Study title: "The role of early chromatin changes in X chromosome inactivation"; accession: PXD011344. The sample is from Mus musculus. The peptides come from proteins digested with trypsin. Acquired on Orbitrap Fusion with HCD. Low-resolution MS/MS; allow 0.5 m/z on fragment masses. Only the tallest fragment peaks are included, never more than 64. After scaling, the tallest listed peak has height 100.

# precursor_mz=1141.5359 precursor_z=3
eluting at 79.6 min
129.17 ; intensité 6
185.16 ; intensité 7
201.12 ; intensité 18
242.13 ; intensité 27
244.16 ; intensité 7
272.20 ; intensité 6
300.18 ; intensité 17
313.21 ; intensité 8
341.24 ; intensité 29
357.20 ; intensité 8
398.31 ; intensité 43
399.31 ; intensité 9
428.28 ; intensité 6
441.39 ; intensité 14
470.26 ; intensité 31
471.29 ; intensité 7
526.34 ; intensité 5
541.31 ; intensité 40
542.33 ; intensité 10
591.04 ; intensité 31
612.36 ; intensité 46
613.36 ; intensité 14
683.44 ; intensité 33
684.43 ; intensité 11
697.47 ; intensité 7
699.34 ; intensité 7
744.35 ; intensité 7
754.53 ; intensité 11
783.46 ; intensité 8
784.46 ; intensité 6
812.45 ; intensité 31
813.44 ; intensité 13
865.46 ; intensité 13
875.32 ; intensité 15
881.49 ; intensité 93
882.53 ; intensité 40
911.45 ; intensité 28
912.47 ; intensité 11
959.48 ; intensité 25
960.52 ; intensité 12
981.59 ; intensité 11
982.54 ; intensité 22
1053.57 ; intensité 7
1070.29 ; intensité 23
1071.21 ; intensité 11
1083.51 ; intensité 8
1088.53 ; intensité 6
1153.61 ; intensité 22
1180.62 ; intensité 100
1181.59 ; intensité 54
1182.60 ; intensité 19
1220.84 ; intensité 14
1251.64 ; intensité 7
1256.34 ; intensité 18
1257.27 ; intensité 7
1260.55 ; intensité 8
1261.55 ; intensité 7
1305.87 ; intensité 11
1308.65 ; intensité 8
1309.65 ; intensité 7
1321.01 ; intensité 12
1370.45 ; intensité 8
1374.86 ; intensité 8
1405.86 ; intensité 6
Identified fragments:
| m/z | ion |
|---|---|
| 244.16 | y2 +PK |
| 398.31 | y4 +PG |
| 526.34 | y6 +GA |
| 697.47 | y8 +GN |
| 881.49 | y10 +PS |
| 441.39 | y10^2+ |
| 1083.51 | y12 +CV |
| 1180.62 | y13 +P |
| 591.04 | y13^2+ |
| 1251.64 | y14 +A |
| 1308.65 | y15 +G |
| 1070.29 | y22^2+ |
| 1220.84 | y25^2+ +ATE |
| 1256.34 | y26^2+ +A |
| 1305.87 | y27^2+ +V |
| 1370.45 | y28^2+ +E |
| 1405.86 | y29^2+ +A |
| 129.17 | y1-H2O |
| 399.31 | y4 13C |
| 882.53 | y10 13C |
| 1181.59 | y13 13C |
| 1309.65 | y15 13C |
Peptide call: [+43.0058]-AAGVEAAAEVAATEPKMEEESGAPCVPSGNGAPGPK
Assignment confidence: low
Runners-up: n/a